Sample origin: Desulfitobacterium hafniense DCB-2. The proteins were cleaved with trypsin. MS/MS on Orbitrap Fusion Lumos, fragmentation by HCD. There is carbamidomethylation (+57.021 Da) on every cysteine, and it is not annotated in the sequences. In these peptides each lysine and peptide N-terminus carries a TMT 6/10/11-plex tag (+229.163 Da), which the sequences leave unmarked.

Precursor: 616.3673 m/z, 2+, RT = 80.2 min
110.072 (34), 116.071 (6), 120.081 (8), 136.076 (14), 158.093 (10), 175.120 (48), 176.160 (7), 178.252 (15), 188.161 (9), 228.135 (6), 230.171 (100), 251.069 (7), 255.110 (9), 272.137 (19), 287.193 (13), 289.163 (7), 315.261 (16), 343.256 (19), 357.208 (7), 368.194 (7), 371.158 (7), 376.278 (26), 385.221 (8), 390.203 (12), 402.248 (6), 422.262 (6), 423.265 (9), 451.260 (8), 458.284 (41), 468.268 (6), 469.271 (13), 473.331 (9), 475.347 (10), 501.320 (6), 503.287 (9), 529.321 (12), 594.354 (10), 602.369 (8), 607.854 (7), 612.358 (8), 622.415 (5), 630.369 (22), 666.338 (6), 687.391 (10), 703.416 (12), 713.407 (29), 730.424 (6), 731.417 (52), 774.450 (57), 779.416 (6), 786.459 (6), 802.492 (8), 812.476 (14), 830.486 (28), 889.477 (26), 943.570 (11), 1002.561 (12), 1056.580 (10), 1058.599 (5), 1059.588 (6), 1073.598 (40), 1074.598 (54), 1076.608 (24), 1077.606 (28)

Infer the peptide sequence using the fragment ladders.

Given a precursor m/z of 616.3673 and a charge of 2+, the neutral mass equals 1230.720 Da.

Beginning at water plus a proton (19.018), read the y ions from the C-terminus:
y1 175.120: +156.102 = R
y2 289.163: +114.043 = N
y3 402.248: +113.085 = L/I
y4 501.320: +99.072 = V
y5 602.369: +101.049 = T
y6 703.416: +101.047 = T
y7 774.450: +71.034 = A
y8 889.477: +115.027 = D
Step from the final y ion to the whole peptide (MH+): 342.25 = L/I with the terminal +229.16

Beginning at a proton (1.007), read the b ions from the N-terminus:
b1 343.256: +342.249 = L/I with the terminal +229.16
b2 458.284: +115.028 = D
b3 529.321: +71.037 = A
b4 630.369: +101.048 = T
b5 731.417: +101.048 = T
b6 830.486: +99.069 = V
b7 943.570: +113.084 = L/I
From: last b ion; to: whole peptide (MH+ - H2O); difference: 270.15 = a gap consistent with N + R

The peptide assignment is LDATTVLNR, for which the calculated mass is 1230.713 Da. The ladders do not distinguish L from I.

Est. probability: 0.99
Fragment assignments:
158.093  y1-17
175.120  y1
228.135  int(LN)
230.171  cleaved tag
272.137  y2-17
289.163  y2
315.261  a1
343.256  b1
385.221  y3-17
402.248  y3
458.284  b2
501.320  y4
529.321  b3
602.369  y5
607.854  precursor-17(2+)
612.358  b4-18
630.369  b4
703.416  y6
713.407  b5-18
731.417  b5
774.450  y7
802.492  a6
812.476  b6-18
830.486  b6
889.477  y8
943.570  b7